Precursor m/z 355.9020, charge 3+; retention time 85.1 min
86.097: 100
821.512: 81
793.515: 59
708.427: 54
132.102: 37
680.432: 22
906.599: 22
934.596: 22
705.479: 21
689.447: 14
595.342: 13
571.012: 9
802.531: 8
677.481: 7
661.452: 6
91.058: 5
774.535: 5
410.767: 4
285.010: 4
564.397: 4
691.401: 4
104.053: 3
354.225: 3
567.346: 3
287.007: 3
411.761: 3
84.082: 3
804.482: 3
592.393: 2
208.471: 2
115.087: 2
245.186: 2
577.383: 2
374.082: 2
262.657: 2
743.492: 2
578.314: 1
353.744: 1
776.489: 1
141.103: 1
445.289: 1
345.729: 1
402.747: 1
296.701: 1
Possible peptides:
1. RPRNALLLL, probability 99%
Chemical formula: C48H88N16O11; Calculated mass: 1064.6818 Da; Share of listed intensity explained: 78%; Backbone bonds with an ion: 5 of 8; Source protein: N-sulphoglucosamine sulphohydrolase (SGSH, P51688); Measured neutral mass: 1064.684 Da
Identified fragments:
132.102  y1
245.186  y2
262.657  b4++
595.342  b5
708.427  b6
821.512  b7
934.596  b8
578.314  b5-NH3
691.401  b6-NH3
804.482  b7-NH3
402.747  b7-NH3++
567.346  a5
680.432  a6
793.515  a7
906.599  a8
86.097  imm L/I

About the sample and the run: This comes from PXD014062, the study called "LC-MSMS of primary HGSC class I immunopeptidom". The sample comes from Homo sapiens. Experimental condition: material: ovarian tumor tissue; clinical group: high-grade serous ovarian carcinoma; extract: MHC class I immunoprecipitated peptides (W6/32). Take into account that no protease digestion was applied to these peptides. The instrument was Q Exactive HF.